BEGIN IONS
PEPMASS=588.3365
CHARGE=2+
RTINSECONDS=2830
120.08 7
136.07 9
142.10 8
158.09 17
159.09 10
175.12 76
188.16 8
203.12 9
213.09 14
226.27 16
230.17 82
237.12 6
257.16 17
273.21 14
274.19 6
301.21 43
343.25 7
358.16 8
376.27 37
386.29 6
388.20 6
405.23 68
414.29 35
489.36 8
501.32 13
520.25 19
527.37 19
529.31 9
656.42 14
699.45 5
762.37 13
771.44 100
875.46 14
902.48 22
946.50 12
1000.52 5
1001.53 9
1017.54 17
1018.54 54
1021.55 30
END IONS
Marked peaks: 771.44: b5; 230.17: tag ion; 175.12: y1; 405.23: y3; 301.21: b1; 414.29: b2; 902.48: b6; 520.25: y4; 527.37: b3; 257.16: y2-NH3; 158.09: y1-NH3; 875.46: y7; 656.42: b4; 273.21: a1; 762.37: y6; 358.16: LED internal; 274.19: y2; 386.29: a2; 388.20: y3-NH3
Top hit: [+229.1629]-AILEDMVR - very high
Modified residues: a TMT 6/10/11-plex tag on the N-terminus; Elemental formula: C48[13C]4H91N12[15N]O15S; Monoisotopic mass: 1174.6583 Da; Precursor error: +0.1 ppm; Explained intensity: 66%; Bonds covered: 7 of 7; Order not fixed by the main ion series: none

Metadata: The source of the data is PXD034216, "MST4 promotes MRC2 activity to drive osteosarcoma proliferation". Taxonomy: Homo sapiens. The sample: strain: SaOS-2; material: osteosarcoma cells; tmt mix: MST4 overexpression and empty vector control, three replicates each. The digest was prepared with trypsin. The mass spectrometer used was Orbitrap Fusion, with HCD as the fragmentation method.